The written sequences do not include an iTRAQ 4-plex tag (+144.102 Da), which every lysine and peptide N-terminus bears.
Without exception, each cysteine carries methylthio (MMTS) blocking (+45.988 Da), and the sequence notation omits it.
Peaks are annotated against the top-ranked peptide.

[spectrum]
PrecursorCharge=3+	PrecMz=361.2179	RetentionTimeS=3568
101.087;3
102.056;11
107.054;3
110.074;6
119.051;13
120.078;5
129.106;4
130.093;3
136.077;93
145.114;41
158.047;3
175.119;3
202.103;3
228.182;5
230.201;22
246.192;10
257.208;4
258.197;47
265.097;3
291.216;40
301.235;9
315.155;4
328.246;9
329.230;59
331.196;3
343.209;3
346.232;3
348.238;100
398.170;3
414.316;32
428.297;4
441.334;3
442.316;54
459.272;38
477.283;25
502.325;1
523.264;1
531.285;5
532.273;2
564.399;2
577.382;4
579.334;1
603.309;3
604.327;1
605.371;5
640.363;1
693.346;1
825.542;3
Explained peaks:
imm(E): 102.056
imm(Y): 136.077
a1: 230.201
b1: 258.197
y1: 291.216
a2: 301.235
b2: 329.230
y2: 348.238
a3: 414.316
b3: 442.316
y3-H2O: 459.272
y3: 477.283
a4: 577.382
b4: 605.371
Candidates, best first:
1) IALYEGK | high, 99%
Molecular formula: C45[13C]6H84N10[15N]2O13; Monoisotopic mass: 1080.6423 Da; Error: -9.6 ppm; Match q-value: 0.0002; Source protein: Phosphoribosylaminoimidazole-succinocarboxamide synthase (purC, B5ELM2); Species: Acidithiobacillus ferrooxidans; Precursor neutral mass: 1080.632 Da; Residues the ladder does not order: none

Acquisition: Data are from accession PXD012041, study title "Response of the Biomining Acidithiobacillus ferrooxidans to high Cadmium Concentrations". The sample was prepared from Acidithiobacillus ferrooxidans ATCC 53993. Protease used: trypsin. Data were collected on TripleTOF 5600.